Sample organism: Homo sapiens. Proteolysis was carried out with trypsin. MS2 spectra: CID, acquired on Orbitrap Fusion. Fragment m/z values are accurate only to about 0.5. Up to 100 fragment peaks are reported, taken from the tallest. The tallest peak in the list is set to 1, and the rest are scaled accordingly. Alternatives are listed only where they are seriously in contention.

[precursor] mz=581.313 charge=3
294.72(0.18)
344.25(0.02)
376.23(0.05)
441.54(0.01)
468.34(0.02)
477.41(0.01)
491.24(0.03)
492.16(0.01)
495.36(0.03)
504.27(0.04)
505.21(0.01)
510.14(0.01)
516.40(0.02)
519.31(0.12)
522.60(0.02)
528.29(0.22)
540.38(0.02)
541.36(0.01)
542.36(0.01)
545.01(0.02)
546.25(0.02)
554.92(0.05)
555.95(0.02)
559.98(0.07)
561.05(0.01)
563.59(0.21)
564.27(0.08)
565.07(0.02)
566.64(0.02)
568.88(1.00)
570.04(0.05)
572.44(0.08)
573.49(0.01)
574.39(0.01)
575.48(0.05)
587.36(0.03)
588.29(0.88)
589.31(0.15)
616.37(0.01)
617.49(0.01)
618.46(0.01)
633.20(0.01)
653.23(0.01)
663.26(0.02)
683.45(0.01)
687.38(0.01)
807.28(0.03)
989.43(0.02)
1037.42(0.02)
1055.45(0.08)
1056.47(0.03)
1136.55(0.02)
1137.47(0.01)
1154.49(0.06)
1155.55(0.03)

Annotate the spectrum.
376.23 y1 +K[TMT6plex], 491.24 y2 +D, 588.29 y3 +P, 294.72 y3++, 468.34 y6++ +FTV, 807.28 b8, 1055.45 b10 +FT, 528.29 b10++, 1154.49 b11 +V, 568.88 b11-H2O++, 519.31 b10-H2O++ or y12+++, 575.48 precursor-H2O+++, 492.16 y2 M+1, 589.31 y3 M+1, 1056.47 b10 M+1, 1155.55 b11 M+1

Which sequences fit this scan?
EGHEVVGVFTVPDK[TMT6plex] - near certain

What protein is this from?
Cytosolic 10-formyltetrahydrofolate dehydrogenase (ALDH1L1, O75891), residues 22 to 35.

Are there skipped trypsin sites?
No missed sites.